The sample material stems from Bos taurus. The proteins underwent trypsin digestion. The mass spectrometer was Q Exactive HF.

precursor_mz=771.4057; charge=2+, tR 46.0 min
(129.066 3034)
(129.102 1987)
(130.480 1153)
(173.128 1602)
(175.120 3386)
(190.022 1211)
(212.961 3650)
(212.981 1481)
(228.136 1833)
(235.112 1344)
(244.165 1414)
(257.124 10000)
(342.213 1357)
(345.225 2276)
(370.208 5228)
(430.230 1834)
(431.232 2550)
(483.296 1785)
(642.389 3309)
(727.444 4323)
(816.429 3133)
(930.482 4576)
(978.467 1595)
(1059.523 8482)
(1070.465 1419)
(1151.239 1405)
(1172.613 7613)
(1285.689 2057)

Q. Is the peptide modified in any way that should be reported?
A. Yes, as follows: propionamide on C8.

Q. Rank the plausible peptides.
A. GAQIIENC(pam)PVTGIR
Assignment confidence: confident

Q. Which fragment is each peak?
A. 175.120 -> y1, 345.225 -> y3, 642.389 -> y6, 816.429 -> y7, 930.482 -> y8, 1059.523 -> y9, 1172.613 -> y10, 1285.689 -> y11, 129.066 -> b2, 257.124 -> b3, 370.208 -> b4, 483.296 -> b5, 342.213 -> a4

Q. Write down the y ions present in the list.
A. y1, y3, y6, y7, y8, y9, y10 and y11.